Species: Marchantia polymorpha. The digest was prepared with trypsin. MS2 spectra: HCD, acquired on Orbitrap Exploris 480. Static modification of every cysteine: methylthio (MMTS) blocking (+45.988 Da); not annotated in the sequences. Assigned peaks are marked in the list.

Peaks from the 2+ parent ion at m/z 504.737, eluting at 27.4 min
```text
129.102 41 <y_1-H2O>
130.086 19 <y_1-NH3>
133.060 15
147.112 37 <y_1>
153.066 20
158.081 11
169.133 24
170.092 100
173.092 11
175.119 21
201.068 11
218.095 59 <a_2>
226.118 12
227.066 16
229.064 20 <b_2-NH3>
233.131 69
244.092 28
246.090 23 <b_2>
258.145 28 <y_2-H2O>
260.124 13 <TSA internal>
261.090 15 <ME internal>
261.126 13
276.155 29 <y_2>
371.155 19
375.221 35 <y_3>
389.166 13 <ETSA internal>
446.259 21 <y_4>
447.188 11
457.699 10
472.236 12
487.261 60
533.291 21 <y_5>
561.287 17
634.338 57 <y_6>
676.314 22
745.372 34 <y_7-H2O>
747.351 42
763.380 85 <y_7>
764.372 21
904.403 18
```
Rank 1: NMETSAVEK
Conf.: 99%
Molecular formula: C40H69N11O17S
Share of listed intensity explained: 48%
Backbone bonds with an ion: 7 of 8
Precursor neutral mass: 1007.459 Da